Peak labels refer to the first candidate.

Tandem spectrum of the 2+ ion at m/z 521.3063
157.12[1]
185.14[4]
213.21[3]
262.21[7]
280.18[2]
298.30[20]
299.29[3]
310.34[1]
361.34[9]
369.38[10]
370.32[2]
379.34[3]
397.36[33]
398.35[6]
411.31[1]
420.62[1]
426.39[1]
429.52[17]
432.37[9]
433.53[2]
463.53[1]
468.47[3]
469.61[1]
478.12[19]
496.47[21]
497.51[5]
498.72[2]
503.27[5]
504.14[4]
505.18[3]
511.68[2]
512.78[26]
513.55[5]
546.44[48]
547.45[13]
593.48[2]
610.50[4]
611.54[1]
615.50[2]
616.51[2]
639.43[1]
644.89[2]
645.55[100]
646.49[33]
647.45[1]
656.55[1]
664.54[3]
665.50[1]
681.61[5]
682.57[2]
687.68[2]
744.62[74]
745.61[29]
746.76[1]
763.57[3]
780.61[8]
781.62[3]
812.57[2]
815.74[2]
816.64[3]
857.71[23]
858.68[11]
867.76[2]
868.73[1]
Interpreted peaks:
262.21  y2 +SR
361.34  y3 +V
432.37  y4 +A
546.44  y5 +N
645.55  y6 +V
744.62  y7 +V
857.71  y8 +I
429.52  y8²⁺
478.12  y9²⁺ +P
185.14  b2 +SP
298.30  b3 +I
397.36  b4 +V
496.47  b5 +V
610.50  b6 +N
681.61  b7 +A
780.61  b8 +V
867.76  b9 +S
379.34  b4-H2O
593.48  b6-NH3
664.54  b7-NH3
763.57  b8-NH3
369.38  a4
468.47  a5
398.35  b4 iso1
433.53  y4 iso1
497.51  b5 iso1
547.45  y5 iso1
611.54  b6 iso1
646.49  y6 iso1
665.50  b7-NH3 iso1
682.57  b7 iso1
745.61  y7 iso1
781.62  b8 iso1
858.68  y8 iso1
868.73  b9 iso1
Possible identities:
1) SPIVVNAVSR - 99%
Mods: none; Calculated mass: 1040.5978 Da; Precursor mass error: +0.2 ppm; Share of listed intensity explained: 86%; Bonds covered: 9 of 9; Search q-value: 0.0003; Observed mass: 1040.598 Da; Order not shown by the fragments: none

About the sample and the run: Species of origin: Selaginella moellendorffii. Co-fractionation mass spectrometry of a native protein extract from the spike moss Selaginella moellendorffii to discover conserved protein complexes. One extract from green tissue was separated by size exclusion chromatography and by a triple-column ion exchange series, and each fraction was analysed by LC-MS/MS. Digest: trypsin. Acquisition was done on Orbitrap Fusion Lumos. Expect fragment mass errors of up to 0.5 m/z.